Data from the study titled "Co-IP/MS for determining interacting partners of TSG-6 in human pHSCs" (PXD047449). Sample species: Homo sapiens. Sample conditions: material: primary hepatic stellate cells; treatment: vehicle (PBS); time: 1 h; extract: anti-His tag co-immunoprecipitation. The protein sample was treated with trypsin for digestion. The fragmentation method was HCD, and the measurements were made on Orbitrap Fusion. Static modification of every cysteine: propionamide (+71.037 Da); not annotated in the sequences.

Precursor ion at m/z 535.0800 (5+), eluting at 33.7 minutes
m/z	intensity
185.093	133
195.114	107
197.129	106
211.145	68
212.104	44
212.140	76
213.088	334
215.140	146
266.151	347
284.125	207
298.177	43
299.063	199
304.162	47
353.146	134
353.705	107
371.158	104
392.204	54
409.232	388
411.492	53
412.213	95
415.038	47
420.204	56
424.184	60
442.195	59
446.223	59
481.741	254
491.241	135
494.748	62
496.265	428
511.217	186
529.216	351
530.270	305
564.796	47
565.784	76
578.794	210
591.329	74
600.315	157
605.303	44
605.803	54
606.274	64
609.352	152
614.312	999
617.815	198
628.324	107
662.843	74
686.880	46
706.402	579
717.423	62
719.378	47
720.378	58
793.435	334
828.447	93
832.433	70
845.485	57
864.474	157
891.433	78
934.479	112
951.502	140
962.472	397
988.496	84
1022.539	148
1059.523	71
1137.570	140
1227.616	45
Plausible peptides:
  KRDFTNEAPPAPLPDASASPLSPHR 99%
Modifications: none | Precursor error: +4.6 ppm | Backbone bonds with an ion: 16 of 24 | Protein: Myosin phosphatase Rho-interacting protein (MPRIP, Q6WCQ1) | Residues: 344-368 | Species: Homo sapiens | Neutral mass: 2670.364 Da
Assignments: b11²⁺ at 614.31, y6 at 706.40, y4 at 496.27, b8 at 962.47, y3 at 409.23, internal APP at 266.15, y7 at 793.44, internal PD at 213.09, b9²⁺ at 530.27, b8²⁺ at 481.74, b10²⁺ at 578.79, internal PDA at 284.13, y12²⁺ at 617.82, y8 at 864.47, y5 at 609.35, y10 at 1022.54, y11 at 1137.57, y9 at 951.50, internal SP at 185.09, y9-NH3 at 934.48, y6²⁺ at 353.71, internal PP at 195.11, internal PDAS at 371.16, y12³⁺ at 412.21, b7 at 891.43, b12²⁺ at 662.84, b9 at 1059.52, internal PL at 211.15, internal PDASA at 442.20, b7²⁺ at 446.22, b11-NH3²⁺ at 605.80, y3-NH3 at 392.20, b13²⁺ at 719.38, b11 at 1227.62, b11-H2O²⁺ at 605.30, internal SPL at 298.18